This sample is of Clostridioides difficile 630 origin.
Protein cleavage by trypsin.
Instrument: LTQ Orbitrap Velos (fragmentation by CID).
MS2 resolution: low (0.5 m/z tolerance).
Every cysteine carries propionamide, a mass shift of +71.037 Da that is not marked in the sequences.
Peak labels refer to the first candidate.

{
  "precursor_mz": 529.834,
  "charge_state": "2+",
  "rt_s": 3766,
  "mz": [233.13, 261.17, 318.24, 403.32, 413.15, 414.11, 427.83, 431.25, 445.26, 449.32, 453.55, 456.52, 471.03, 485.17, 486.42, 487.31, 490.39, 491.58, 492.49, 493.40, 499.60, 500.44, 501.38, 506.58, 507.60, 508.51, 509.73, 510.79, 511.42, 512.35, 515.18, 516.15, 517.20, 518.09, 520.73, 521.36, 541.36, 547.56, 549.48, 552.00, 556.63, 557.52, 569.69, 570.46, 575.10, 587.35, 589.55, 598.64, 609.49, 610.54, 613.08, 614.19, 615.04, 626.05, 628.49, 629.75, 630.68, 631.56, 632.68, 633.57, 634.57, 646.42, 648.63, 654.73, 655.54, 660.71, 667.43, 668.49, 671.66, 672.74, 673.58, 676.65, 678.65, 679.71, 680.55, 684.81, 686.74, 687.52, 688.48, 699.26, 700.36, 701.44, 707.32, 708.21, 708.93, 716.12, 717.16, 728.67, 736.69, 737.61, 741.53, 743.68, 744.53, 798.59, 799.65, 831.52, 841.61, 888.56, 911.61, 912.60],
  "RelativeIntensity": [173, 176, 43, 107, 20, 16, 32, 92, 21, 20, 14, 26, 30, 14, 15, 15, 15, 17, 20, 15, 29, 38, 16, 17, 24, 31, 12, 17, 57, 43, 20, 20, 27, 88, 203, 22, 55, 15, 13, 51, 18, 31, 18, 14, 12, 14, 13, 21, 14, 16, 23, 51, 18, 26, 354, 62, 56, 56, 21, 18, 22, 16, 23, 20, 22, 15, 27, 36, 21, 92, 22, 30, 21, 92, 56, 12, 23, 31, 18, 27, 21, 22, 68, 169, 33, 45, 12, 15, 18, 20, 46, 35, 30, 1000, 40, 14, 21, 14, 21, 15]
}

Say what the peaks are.
541.36 y5; 628.49 y6 +S; 741.53 y7 +I; 798.59 y8 +G; 911.61 y9 +L; 261.17 b2 +FL; 318.24 b3 +G; 431.25 b4 +I; 841.61 b8; 233.13 a2; 403.32 a4; 520.73 p-H2O^2; 799.65 y8 M+1

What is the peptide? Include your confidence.
FLGISPIIAK
Conf.: almost certain

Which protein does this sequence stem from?
Rqc2 homolog RqcH (fbpA, Q182T2), residues 202 to 211.

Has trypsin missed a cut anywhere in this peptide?
None present.

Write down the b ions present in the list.
b2, b3, b4 and b8.